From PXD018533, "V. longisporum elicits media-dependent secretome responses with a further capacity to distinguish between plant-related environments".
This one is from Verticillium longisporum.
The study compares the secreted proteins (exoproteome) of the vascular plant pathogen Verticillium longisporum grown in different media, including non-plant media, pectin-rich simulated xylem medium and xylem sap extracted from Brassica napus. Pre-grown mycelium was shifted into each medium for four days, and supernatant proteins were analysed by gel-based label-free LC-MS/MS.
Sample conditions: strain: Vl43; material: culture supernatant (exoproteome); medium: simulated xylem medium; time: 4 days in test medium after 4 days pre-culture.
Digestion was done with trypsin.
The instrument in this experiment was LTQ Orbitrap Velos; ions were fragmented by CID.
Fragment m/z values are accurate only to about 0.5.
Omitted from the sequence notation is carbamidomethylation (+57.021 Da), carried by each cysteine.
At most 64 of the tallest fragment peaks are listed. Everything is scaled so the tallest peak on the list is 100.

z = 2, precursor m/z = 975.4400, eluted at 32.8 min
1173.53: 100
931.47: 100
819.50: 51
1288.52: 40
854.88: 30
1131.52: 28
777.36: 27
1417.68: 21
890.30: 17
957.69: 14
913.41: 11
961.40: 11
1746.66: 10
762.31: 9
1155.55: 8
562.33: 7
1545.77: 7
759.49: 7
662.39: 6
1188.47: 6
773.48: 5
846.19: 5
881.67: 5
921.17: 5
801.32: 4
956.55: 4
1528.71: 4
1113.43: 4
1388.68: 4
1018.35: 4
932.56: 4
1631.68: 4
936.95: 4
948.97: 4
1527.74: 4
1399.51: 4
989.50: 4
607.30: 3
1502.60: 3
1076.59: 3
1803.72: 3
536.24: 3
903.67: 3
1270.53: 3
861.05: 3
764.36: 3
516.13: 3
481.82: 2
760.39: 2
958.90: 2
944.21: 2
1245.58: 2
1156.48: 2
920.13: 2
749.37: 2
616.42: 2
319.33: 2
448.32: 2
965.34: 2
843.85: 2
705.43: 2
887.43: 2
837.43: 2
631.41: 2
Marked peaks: 448.32 y4; 562.33 y5; 705.43 y6; 762.31 y7; 819.50 y8; 989.50 y10; 1076.59 y11; 1173.53 y12; 1288.52 y13; 1417.68 y14; 1545.77 y15; 773.48 y15(2+); 854.88 y16(2+); 890.30 y17(2+); 662.39 b6; 777.36 b7; 961.40 b9; 1018.35 b10; 1131.52 b11; 1188.47 b12; 1245.58 b13; 1388.68 b14; 1502.60 b15; 1631.68 b16; 1746.66 b17; 1803.72 b18; 801.32 y8-H2O; 1155.55 y12-H2O; 1270.53 y13-H2O; 1399.51 y14-H2O; 1527.74 y15-H2O; 1528.71 y15-NH3; 516.13 b5-NH3; 759.49 b7-H2O; 1113.43 b11-H2O
First choice: GIAYQEDPSGLGGE(me)NEDGK
Estimated confidence: 90%
Runners-up: -
Modifications: methylation on E14 | Elemental formula: C81H124N22O34 | Theoretical neutral mass: 1948.8650 Da | Backbone bonds with an ion: 17 of 18 | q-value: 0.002 | Neutral mass: 1948.865 Da